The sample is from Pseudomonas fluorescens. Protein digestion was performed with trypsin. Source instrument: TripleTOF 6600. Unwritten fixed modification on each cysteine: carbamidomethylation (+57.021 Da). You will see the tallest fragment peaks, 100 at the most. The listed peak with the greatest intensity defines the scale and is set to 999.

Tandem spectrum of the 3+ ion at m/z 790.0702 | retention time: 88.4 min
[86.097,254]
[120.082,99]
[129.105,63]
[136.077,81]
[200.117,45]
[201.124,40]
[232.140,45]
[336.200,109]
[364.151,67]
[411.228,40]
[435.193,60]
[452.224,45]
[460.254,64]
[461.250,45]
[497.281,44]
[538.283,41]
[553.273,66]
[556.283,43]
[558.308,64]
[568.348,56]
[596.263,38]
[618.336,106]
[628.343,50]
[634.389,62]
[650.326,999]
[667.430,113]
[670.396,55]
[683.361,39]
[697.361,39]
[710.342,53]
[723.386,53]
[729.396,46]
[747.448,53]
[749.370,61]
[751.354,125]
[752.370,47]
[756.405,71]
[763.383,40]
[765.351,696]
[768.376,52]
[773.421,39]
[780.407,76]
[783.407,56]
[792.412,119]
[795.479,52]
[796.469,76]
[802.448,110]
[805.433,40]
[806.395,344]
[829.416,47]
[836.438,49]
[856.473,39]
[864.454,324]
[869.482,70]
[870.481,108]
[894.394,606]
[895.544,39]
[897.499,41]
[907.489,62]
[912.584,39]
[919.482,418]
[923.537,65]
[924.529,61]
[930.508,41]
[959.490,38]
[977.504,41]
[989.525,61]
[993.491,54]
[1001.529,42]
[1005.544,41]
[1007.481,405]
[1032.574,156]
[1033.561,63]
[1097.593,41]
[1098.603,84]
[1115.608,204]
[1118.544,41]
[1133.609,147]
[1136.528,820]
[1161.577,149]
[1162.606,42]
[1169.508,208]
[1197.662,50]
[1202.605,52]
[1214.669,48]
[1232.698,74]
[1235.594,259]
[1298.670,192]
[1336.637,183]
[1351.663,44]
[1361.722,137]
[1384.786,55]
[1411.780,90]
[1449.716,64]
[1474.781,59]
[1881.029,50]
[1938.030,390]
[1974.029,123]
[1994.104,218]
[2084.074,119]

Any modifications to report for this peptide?
None.

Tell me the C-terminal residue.
Arginine (R)

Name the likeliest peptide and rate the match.
HVVPGQMGLLTVELEDPTGYGR (99%)

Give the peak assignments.
* 232.140 = y2 +GR
* 452.224 = y4 +GY
* 553.273 = y5 +T
* 650.326 = y6 +P
* 765.351 = y7 +D
* 894.394 = y8 +E
* 1007.481 = y9 +L
* 1136.528 = y10 +E
* 1235.594 = y11 +V
* 1336.637 = y12 +T
* 1449.716 = y13 +L
* 336.200 = b3 +HVV
* 618.336 = b6 +PGQ
* 749.370 = b7 +M
* 806.395 = b8 +G
* 919.482 = b9 +L
* 1032.574 = b10 +L
* 1133.609 = b11 +T
* 1232.698 = b12 +V
* 1361.722 = b13 +E
* 435.193 = y4-NH3
* 1115.608 = b11-H2O
* 558.308 = b11-H2O++
* 1214.669 = b12-H2O
* 729.396 = b14-NH3++
* 201.124 = int TV
* 86.097 = immonium L/I
* 136.077 = immonium Y
Likely also present: LRVQAVQQFGGNIKPDQLPAELFEEQAK [z=4] - b7 795.479, b8 923.537, y8 993.491, y10 1161.577, b13 1411.780, y19 2084.074